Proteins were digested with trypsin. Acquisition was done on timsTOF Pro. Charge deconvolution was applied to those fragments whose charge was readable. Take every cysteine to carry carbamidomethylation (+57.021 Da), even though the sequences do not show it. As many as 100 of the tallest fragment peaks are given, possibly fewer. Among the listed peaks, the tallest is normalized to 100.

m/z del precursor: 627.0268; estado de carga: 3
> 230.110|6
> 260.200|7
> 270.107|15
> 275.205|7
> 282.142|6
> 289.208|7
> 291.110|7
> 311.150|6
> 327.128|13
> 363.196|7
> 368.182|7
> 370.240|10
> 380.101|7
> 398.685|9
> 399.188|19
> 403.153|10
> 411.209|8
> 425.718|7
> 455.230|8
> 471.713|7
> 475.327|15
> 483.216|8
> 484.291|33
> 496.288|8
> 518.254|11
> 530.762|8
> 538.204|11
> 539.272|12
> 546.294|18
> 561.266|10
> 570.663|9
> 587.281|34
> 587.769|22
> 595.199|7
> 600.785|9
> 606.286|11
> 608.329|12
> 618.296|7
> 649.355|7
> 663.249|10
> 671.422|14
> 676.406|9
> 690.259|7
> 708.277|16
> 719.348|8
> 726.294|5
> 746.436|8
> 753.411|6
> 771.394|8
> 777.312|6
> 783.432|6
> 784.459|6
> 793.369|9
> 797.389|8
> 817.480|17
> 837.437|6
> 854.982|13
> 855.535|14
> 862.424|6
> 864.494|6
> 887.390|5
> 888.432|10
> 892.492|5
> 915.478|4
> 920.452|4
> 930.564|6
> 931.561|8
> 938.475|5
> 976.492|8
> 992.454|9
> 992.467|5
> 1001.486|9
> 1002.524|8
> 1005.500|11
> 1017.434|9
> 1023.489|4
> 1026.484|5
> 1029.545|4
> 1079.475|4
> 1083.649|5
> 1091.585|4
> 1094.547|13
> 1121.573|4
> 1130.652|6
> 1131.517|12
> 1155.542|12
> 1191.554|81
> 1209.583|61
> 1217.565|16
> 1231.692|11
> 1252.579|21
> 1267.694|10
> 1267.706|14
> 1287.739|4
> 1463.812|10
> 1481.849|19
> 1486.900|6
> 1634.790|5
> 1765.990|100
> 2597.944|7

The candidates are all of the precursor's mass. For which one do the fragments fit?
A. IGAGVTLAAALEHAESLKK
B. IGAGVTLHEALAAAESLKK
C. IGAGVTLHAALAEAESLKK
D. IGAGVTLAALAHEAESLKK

Answer: B, IGAGVTLHEALAAAESLKK. Series b and y, matched ions: 6 for A, 10 for B, 7 for C and 6 for D.

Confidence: 99%
Labelled peaks: 275.21 = y2 | 475.33 = y4 | 746.44 = y7 | 817.48 = y8 | 930.56 = y9 | 1130.65 = y11 | 1267.71 = y12 | 1481.85 = y14 | 854.98 = y17^2 | 1765.99 = y18 | 1463.81 = y14-H2O